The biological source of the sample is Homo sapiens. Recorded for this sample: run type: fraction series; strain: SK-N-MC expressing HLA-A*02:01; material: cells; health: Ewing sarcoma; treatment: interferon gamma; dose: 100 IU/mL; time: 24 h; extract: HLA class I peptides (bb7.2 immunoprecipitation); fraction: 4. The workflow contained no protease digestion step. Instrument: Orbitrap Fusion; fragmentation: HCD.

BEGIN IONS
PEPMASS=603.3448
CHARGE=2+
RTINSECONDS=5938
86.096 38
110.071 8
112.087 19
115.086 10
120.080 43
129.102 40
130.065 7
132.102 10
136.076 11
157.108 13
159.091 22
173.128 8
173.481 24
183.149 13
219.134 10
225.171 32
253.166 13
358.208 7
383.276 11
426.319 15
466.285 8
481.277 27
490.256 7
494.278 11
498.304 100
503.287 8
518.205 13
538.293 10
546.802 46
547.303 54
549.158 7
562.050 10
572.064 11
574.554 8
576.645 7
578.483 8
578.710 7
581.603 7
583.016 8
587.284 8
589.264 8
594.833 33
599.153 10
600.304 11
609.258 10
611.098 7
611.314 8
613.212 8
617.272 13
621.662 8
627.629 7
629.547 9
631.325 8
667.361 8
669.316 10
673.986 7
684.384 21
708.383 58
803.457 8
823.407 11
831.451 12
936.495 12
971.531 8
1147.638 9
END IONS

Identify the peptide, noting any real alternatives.
RLLDWFRSL (very strong, 99%)

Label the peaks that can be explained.
498.304 = b4, 708.383 = y5, 120.080 = F immonium, 86.096 = L/I immonium, 594.833 = parent-NH3^2, 481.277 = b4-NH3, 159.091 = W immonium, 684.384 = b5, 112.087 = R-NH3 immonium, 253.166 = b2-NH3, 936.495 = y7, 831.451 = b6, 823.407 = y6, 383.276 = b3, 494.278 = b7^2, 219.134 = y2, 132.102 = y1, 667.361 = b5-NH3, 803.457 = a6, 490.256 = int. WFR, 358.208 = y3-NH3

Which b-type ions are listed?
b3, b4, b5, b6 and b7.

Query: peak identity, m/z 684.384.
At m/z 684.384: b5, corresponding to the first 5 residues (RLLDW), charge 1+.

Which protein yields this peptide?
ADP-ribosylation factor-like protein 8B (ARL8B, Q9NVJ2), residues 7 to 15.

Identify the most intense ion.
The signal at m/z 498.304 is annotated b4: the first 4 residues (RLLD), charge 1+.